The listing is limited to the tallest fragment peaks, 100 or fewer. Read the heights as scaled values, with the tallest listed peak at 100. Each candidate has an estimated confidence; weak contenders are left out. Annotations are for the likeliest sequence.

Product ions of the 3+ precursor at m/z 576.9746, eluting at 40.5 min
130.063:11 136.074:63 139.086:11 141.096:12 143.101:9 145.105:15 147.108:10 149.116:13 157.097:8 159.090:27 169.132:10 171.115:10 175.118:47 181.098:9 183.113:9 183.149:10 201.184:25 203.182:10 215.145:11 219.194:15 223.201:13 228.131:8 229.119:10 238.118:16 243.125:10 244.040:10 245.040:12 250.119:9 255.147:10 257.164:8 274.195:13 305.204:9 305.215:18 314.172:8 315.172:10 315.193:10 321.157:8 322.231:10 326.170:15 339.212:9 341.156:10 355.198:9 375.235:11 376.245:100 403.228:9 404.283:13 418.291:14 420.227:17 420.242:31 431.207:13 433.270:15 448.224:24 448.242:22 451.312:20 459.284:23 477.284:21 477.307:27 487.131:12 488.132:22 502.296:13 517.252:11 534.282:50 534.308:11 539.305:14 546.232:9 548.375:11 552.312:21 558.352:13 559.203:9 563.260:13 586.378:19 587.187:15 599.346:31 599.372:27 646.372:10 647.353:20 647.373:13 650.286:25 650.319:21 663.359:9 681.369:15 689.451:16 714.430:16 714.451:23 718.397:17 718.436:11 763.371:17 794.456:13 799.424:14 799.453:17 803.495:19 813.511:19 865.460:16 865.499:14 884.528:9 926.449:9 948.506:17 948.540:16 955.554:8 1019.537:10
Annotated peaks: 136.074 is Imm-Y, 175.118 is y1, 552.312 is y4, 948.506 is y8-CH4SO, 681.369 is y5, 794.456 is y6, 534.308 is y4-H2O, 646.372 is b3, 663.359 is y5-H2O, 321.157 is y2-NH3
Putative peptide: [+304.2054]-NNIAM[+15.9949]ALELTYR, probable
Calculated monoisotopic mass: 1727.9183 Da; Bonds covered: 5 of 11; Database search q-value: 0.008; Protein match: ATP synthase subunit b (ATP5PB, A0ABI7Z181); Position in protein: 202-213; Species: Felis catus; Observed mass: 1727.902 Da

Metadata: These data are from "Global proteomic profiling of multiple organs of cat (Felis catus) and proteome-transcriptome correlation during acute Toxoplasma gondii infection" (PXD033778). Sample organism: Felis catus. The peptides come from proteins digested with trypsin. Data were collected on TripleTOF 5600.